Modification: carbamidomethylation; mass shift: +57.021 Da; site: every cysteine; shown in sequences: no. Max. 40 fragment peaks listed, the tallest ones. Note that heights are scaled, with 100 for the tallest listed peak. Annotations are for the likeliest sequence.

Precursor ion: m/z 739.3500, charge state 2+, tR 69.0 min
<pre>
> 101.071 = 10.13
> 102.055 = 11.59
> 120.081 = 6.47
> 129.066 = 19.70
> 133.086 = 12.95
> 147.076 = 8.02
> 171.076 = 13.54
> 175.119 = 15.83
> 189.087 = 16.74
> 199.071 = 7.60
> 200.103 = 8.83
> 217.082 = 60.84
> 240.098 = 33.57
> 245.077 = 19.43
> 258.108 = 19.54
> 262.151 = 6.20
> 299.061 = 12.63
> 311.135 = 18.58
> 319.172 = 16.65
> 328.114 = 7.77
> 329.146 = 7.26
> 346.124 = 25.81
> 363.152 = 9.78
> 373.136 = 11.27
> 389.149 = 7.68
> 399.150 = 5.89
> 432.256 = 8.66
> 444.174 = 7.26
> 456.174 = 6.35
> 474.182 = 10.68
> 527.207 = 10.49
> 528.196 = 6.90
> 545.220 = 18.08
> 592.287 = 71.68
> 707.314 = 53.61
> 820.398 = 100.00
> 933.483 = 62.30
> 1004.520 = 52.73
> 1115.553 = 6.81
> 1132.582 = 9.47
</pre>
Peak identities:
175.119	y1 +R
262.151	y2 +S
319.172	y3 +G
432.256	y4 +L
592.287	y5 +C
707.314	y6 +D
820.398	y7 +I
933.483	y8 +I
1004.520	y9 +A
1132.582	y10 +Q
217.082	b2 +TD
346.124	b3 +E
474.182	b4 +Q
545.220	b5 +A
1115.553	y10-NH3
199.071	b2-H2O
328.114	b3-H2O
456.174	b4-H2O
527.207	b5-H2O
528.196	b5-NH3
189.087	a2
200.103	internal-QA
240.098	internal-EQ-H2O
245.077	internal-DE
258.108	internal-EQ
311.135	internal-EQA-H2O
329.146	internal-EQA
373.136	internal-DEQ
389.149	internal-IDC
444.174	internal-DEQA
101.071	Imm-Q
102.055	Imm-E
Leading candidate: TDEQAIIDCLGSR
Reliability: high, 99%
Other candidates: nothing close
PTMs: only the fixed ones
Chemical formula: C59H100N18O24S
Theoretical neutral mass: 1476.6879 Da
Mass error: -1.6 ppm
Matched intensity: 89%
Bond coverage: 11 of 12
Measured neutral mass: 1476.685 Da
Order taken from the database: T1-D2

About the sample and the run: The sample was obtained from Homo sapiens. Experimental condition: material: primary macrophages; treatment: influenza A virus infection (H3N2 Udorn); time: 6 h; extract: phosphopeptide enrichment (iron affinity); method: Q Exactive positive DDA top10 HCD, 110 min gradient. The technique used to fragment the peptides was HCD.